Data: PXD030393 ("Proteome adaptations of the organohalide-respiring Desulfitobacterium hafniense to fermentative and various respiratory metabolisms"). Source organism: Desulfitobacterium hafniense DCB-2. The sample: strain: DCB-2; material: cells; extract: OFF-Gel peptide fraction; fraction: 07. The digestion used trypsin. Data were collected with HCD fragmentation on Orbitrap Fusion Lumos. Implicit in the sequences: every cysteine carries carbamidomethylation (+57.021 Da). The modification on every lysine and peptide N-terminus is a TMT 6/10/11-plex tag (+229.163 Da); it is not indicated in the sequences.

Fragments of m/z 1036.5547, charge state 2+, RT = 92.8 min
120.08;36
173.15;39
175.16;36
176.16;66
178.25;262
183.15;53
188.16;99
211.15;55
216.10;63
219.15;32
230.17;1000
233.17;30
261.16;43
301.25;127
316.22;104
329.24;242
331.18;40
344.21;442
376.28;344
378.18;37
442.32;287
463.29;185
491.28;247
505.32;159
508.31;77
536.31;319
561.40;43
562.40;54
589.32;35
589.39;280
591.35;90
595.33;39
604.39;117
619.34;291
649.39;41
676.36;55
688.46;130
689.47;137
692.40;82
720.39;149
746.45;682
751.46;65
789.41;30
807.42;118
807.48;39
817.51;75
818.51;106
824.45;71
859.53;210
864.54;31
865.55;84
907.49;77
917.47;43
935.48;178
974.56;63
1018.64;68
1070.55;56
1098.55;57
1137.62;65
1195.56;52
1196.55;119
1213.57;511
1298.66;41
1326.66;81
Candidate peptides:
1) NFQTSQYDLPICK, secure, 99%
Chemical formula: C87[13C]8H148N20[15N]2O27S; Precursor error: +6.5 ppm; Matched intensity: 66%; Backbone bonds with an ion: 12 of 12; Protein match: Aspartyl/glutamyl-tRNA(Asn/Gln) amidotransferase subunit B (gatB, B8FP47); Protein positions: 93-105; Neutral mass: 2071.095 Da; Order taken from the database: none
Matched peaks: Imm-F 120.08, internal LP-CO 183.15, internal LP 211.15, internal SQ 216.10, whole tag 230.17, a1 316.22, b1 344.21, y1 376.28, a2 463.29, b2 491.28, y2 536.31, a3 591.35, b3 619.34, y3 649.39, a4 692.40, b4 720.39, y4 746.45, b5-H2O 789.41, b5 807.42, y5 859.53, a6 907.49, b6-H2O 917.47, b6 935.48, y6 974.56, a7 1070.55, b7 1098.55, y7 1137.62, b8-H2O 1195.56, b8-NH3 1196.55, b8 1213.57, a9 1298.66, b9 1326.66